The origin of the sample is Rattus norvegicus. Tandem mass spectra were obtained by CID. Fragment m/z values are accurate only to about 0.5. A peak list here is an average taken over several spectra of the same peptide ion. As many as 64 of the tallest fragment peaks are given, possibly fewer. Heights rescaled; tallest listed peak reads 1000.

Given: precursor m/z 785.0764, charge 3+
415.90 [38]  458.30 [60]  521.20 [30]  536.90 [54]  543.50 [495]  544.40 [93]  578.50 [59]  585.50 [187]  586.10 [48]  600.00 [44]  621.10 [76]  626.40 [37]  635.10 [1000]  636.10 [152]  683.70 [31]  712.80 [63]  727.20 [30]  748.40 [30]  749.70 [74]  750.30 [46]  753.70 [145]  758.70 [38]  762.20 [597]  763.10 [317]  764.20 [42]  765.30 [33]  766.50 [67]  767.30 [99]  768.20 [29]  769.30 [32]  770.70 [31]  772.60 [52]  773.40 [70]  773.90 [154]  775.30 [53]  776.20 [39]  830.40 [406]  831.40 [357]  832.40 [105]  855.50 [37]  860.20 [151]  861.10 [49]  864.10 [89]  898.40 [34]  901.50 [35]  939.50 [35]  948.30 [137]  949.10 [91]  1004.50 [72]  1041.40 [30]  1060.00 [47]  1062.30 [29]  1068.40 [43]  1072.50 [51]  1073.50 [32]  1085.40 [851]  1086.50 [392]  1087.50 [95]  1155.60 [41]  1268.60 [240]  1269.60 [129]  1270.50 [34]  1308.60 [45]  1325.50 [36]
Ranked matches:
* SRYEVPVPLNIPSAPSSTPEGR, high
PTMs: none
Monoisotopic mass: 2352.2074 Da
Bonds covered: 7 of 21
Stretches of unproven order: S1-V5, P6-L9, P12-S13, P15-T18, P19-R22
Fragment matches:
415.90 [38] [unassigned]  458.30 [60] [y4]  521.20 [30] [b9²⁺]  536.90 [54] [unassigned]  543.50 [495] [y11²⁺]  544.40 [93] [unassigned]  578.50 [59] [unassigned]  585.50 [187] [unassigned]  586.10 [48] [unassigned]  600.00 [44] [unassigned]  621.10 [76] [unassigned]  626.40 [37] [unassigned]  635.10 [1000] [b11²⁺ or b5]  636.10 [152] [unassigned]  683.70 [31] [unassigned]  712.80 [63] [unassigned]  727.20 [30] [unassigned]  748.40 [30] [unassigned]  749.70 [74] [unassigned]  750.30 [46] [unassigned]  753.70 [145] [unassigned]  758.70 [38] [unassigned]  762.20 [597] [b14²⁺ or y15²⁺]  763.10 [317] [unassigned]  764.20 [42] [unassigned]  765.30 [33] [unassigned]  766.50 [67] [unassigned]  767.30 [99] [unassigned]  768.20 [29] [unassigned]  769.30 [32] [unassigned]  770.70 [31] [unassigned]  772.60 [52] [unassigned]  773.40 [70] [unassigned]  773.90 [154] [unassigned]  775.30 [53] [unassigned]  776.20 [39] [unassigned]  830.40 [406] [y8]  831.40 [357] [unassigned]  832.40 [105] [unassigned]  855.50 [37] [unassigned]  860.20 [151] [y17²⁺]  861.10 [49] [unassigned]  864.10 [89] [unassigned]  898.40 [34] [unassigned]  901.50 [35] [y9]  939.50 [35] [unassigned]  948.30 [137] [b18²⁺]  949.10 [91] [unassigned]  1004.50 [72] [unassigned]  1041.40 [30] [b9]  1060.00 [47] [unassigned]  1062.30 [29] [unassigned]  1068.40 [43] [y11-NH3]  1072.50 [51] [unassigned]  1073.50 [32] [unassigned]  1085.40 [851] [y11]  1086.50 [392] [y11 M+1]  1087.50 [95] [unassigned]  1155.60 [41] [b10]  1268.60 [240] [b11]  1269.60 [129] [b11 M+1]  1270.50 [34] [unassigned]  1308.60 [45] [unassigned]  1325.50 [36] [unassigned]